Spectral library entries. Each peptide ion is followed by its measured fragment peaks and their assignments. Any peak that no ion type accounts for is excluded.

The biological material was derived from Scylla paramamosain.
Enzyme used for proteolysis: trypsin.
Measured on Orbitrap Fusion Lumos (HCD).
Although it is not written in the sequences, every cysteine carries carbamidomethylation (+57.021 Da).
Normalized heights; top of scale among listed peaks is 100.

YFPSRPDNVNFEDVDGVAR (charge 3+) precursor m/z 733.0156
102.055; 8 (Imm-E),
112.087; 7 (Imm-R-NH3),
120.081; 68 (Imm-F),
129.102; 15 (internal GV-CO),
136.076; 100 (Imm-Y),
157.097; 6 (internal GV),
158.092; 8 (y1-NH3),
175.119; 35 (y1),
185.092; 7 (internal PS),
187.108; 5 (internal DV-CO),
213.087; 5 (internal PD),
215.102; 4 (internal DV),
229.129; 12 (y2-NH3),
246.156; 4 (y2),
272.124; 6 (internal VDG),
283.144; 47 (a2),
327.130; 5 (internal PDN),
330.129; 6 (internal DVD),
341.194; 12 (internal PSR),
402.246; 67 (y4),
500.244; 4 (y5-NH3),
517.272; 18 (y5),
553.273; 21 (internal PSRPD),
616.341; 26 (y6),
667.315; 16 (internal PSRPDN),
731.368; 15 (y7),
842.398; 4 (y8-H2O),
860.410; 11 (y8),
863.404; 6 (b7),
943.953; 18 (y17++),
977.446; 5 (b8),
1007.480; 7 (y9),
1121.522; 7 (y10),
1334.634; 5 (y12),
1546.718; 4 (y14),
1547.720; 4 (y14 isotope)
Estimated confidence: very high, 99%

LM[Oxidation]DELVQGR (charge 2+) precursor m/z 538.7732
101.071; 5 (Imm-Q),
102.055; 7 (Imm-E),
112.087; 4 (Imm-R-NH3),
158.092; 7 (y1-NH3),
175.119; 29 (y1),
197.128; 16 (b2-CH4SO),
227.066; 4 (internal DE-H2O),
228.134; 7 (internal VQ),
232.140; 15 (y2),
245.077; 11 (internal DE),
261.127; 8 (b2),
263.070; 12 (internal M[Oxidation]D),
312.155; 6 (b3-CH4SO),
343.172; 12 (y3-NH3),
358.161; 14 (internal DEL),
360.199; 26 (y3),
376.154; 8 (b3),
392.112; 8 (internal M[Oxidation]DE),
441.198; 4 (b4-CH4SO),
457.229; 4 (internal DELV),
459.267; 38 (y4),
505.196; 5 (b4),
506.775; 10 (precursor-CH4SO++),
572.351; 42 (y5),
683.382; 10 (y6-H2O),
701.393; 44 (y6),
799.393; 6 (y7-NH3),
816.420; 100 (y7),
899.457; 25 (y8-CH4SO),
963.455; 7 (y8)
Estimated confidence: very high, 99%

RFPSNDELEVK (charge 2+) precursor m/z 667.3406
102.055; 21 (Imm-E),
112.087; 6 (Imm-R-NH3),
120.081; 15 (Imm-F),
129.102; 64 (y1-H2O),
130.086; 30 (y1-NH3),
147.113; 43 (y1),
185.092; 5 (internal PS),
243.134; 5 (internal EL),
245.077; 6 (internal DE),
246.181; 24 (y2),
276.182; 5 (a2),
287.149; 7 (b2-NH3),
304.177; 15 (b2),
357.213; 7 (y3-H2O),
414.161; 6 (internal PSND),
415.173; 6 (b7-NH3++),
602.302; 11 (b5),
700.304; 15 (b6-NH3),
717.331; 75 (b6),
818.379; 20 (a7),
829.348; 11 (b7-NH3),
846.373; 100 (b7),
931.463; 21 (a8),
942.429; 5 (b8-NH3),
959.457; 27 (b8),
1060.505; 66 (a9),
1071.474; 10 (b9-NH3),
1088.500; 64 (b9)
Estimated confidence: very high, 99%